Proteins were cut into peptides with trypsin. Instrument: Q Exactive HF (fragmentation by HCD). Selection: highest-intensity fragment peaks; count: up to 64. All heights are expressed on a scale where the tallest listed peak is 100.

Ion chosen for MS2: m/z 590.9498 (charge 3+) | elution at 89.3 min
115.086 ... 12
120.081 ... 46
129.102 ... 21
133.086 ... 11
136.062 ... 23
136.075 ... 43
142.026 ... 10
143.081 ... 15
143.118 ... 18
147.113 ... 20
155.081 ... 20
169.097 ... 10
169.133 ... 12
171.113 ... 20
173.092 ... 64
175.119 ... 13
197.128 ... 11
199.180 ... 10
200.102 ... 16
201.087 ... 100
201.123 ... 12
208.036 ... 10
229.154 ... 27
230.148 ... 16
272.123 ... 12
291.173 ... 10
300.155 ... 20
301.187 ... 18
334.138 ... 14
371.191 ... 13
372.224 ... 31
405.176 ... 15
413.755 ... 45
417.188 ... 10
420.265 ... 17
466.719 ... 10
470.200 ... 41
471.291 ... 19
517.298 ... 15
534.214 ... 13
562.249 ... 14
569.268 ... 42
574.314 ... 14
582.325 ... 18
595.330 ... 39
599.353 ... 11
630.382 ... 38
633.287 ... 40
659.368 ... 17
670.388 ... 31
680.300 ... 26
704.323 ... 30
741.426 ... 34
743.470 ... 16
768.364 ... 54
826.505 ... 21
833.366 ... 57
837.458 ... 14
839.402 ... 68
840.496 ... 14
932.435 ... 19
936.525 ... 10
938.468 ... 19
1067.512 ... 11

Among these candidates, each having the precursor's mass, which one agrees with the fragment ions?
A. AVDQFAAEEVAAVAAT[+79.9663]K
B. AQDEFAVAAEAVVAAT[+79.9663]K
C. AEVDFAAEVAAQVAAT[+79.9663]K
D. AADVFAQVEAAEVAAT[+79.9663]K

AEVDFAAEVAAQVAAT[+79.9663]K, listed as C. Matched b and y ions by option: 4 for A, 4 for B, 14 for C and 4 for D.

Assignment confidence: confident, 99%
Ions assigned:
115.086	internal-AA-CO
120.081	imm. F
129.102	y1-H2O
143.081	internal-AA
143.118	internal-VA-CO
147.113	y1
171.113	internal-VA
173.092	a2
200.102	internal-AQ
201.087	b2
230.148	y2-H3PO4
272.123	internal-AAE
300.155	b3
301.187	y3-H3PO4
334.138	internal-DFA
371.191	internal-AAEV
372.224	y4-H3PO4
405.176	internal-DFAA
470.200	y4
471.291	y5-H3PO4
562.249	b5
569.268	y5
599.353	y6-H3PO4
633.287	b6
670.388	y7-H3PO4
680.300	y6-NH3
704.323	b7
741.426	y8-H3PO4
768.364	y7
833.366	b8
839.402	y8
840.496	y9-H3PO4
932.435	b9
938.468	y9
1067.512	y10